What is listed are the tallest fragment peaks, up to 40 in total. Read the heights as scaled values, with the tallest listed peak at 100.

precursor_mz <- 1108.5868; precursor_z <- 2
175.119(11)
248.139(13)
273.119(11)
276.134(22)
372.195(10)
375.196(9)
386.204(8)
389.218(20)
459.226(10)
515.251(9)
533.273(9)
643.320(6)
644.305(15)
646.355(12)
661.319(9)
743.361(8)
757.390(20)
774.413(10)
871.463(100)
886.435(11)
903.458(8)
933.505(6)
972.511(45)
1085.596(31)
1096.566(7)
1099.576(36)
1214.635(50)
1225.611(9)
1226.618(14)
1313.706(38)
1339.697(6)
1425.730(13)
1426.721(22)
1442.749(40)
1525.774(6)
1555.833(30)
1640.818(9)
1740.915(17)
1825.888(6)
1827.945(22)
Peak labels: 175.119 y1 | 248.139 a2 | 273.119 internal SGQ | 276.134 b2 | 372.195 b3-NH3 | 375.196 y3 | 386.204 internal LSGQ | 389.218 b3 | 459.226 b4-NH3 | 533.273 b5 | 643.320 b6-H2O | 644.305 b6-NH3 | 646.355 y6 | 757.390 b7-NH3 | 774.413 b7 | 871.463 y8 | 886.435 b8-NH3 | 903.458 b8 | 972.511 y9 | 1085.596 y10 | 1099.576 precursor-H2O++ | 1214.635 y11 | 1313.706 y12 | 1425.730 b13-NH3 | 1426.721 b13-NH3 isotope | 1442.749 b13 | 1555.833 y14 | 1740.915 y16 | 1827.945 y17
Call: QFLSGQLEVELTPQGTLAER (confidence 0.99)
Modifications: none
Calculated mass: 2215.1485 Da
Intensity explained: 88%
Bond coverage: 15 of 19
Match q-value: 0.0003
Species: Psylliodes chrysocephalus
Order not shown by the fragments: Q1-F2, G15-L17, A18-E19

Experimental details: Sample: Psylliodes chrysocephalus. Sample conditions: material: whole body, adult females (pool of 4). For digestion, trypsin was used. Tandem mass spectra were obtained on Q Exactive by means of HCD fragmentation.